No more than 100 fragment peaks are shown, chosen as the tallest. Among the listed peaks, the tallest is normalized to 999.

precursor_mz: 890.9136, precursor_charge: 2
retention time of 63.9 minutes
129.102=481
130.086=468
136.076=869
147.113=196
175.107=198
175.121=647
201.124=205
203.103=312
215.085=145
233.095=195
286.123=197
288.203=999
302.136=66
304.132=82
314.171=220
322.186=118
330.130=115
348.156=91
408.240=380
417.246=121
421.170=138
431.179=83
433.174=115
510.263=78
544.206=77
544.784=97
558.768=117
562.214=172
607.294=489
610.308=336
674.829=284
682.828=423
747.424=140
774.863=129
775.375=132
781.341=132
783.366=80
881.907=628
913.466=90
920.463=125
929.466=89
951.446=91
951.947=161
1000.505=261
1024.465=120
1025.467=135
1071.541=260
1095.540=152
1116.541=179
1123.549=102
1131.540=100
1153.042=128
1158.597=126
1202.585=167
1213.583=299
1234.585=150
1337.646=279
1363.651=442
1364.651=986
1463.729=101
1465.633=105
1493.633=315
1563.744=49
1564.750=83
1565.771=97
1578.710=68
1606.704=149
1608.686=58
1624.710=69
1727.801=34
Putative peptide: MTAEEMASDELRELR (prob. 0.99)
PTMs: none | Theoretical neutral mass: 1779.8131 Da | Error: -0.3 ppm | Bond coverage: 8 of 14 | Species: Mus musculus
Ion assignments:
* 175.121 = y1+
* 215.085 = b2-H2O+
* 233.095 = b2+
* 286.123 = b3-H2O+
* 288.203 = y2+
* 302.136 = int TAE
* 304.132 = b3+
* 330.130 = int AEE
* 417.246 = y3+
* 431.179 = int TAEE
* 433.174 = b4+
* 544.206 = b5-H2O+
* 544.784 = y9++
* 562.214 = b5+
* 610.308 = y10++
* 674.829 = y11++
* 774.863 = y13++
* 881.907 = precursor-H2O++
* 913.466 = y7-NH3+
* 1000.505 = y8-NH3+
* 1071.541 = y9-NH3+
* 1202.585 = y10-NH3+
* 1465.633 = a13+
* 1493.633 = b13+
* 1578.710 = a14+
* 1606.704 = b14+

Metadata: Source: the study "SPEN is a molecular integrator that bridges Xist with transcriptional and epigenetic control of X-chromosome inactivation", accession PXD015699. Sample source (organism): Mus musculus. Sample conditions: material: nuclear extract; extract: GFP-trap immunoprecipitate. The digesting enzyme was trypsin. Fragment spectra were generated by HCD and measured on Q Exactive HF-X.